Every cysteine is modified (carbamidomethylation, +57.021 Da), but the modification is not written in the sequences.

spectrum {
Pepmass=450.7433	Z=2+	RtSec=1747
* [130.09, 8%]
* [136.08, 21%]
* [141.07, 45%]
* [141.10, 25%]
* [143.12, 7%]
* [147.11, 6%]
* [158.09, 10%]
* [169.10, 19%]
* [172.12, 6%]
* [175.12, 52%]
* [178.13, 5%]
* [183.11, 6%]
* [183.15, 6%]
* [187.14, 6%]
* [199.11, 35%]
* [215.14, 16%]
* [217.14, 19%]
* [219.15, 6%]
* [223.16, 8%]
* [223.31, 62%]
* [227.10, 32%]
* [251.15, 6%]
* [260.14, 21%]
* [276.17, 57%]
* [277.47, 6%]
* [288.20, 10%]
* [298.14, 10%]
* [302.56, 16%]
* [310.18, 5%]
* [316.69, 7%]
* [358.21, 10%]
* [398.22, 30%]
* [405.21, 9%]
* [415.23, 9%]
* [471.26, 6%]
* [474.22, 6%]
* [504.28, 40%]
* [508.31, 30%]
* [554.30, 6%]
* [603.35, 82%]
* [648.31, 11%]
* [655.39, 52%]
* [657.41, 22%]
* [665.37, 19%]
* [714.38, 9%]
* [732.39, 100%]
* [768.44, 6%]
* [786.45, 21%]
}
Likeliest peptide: APEVVETR [99%]
Molecular formula: C38H65N11O14
Monoisotopic mass: 899.4712 Da
Precursor error: +0.9 ppm
Cleavages seen: 7 of 7
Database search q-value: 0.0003
Taxon: Cajanus cajan
Observed mass: 899.472 Da
Assigned peaks: 141.10 (a2), 158.09 (y1-NH3), 169.10 (b2), 175.12 (y1), 199.11 (internal PE-CO), 227.10 (internal PE), 276.17 (y2), 298.14 (b3), 405.21 (y3), 415.23 (y7²⁺), 504.28 (y4), 603.35 (y5), 714.38 (y6-H2O), 732.39 (y6)

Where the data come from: Sample from Cajanus cajan. Sample details: material: leaf. enzyme=trypsin. The instrument was Q Exactive HF.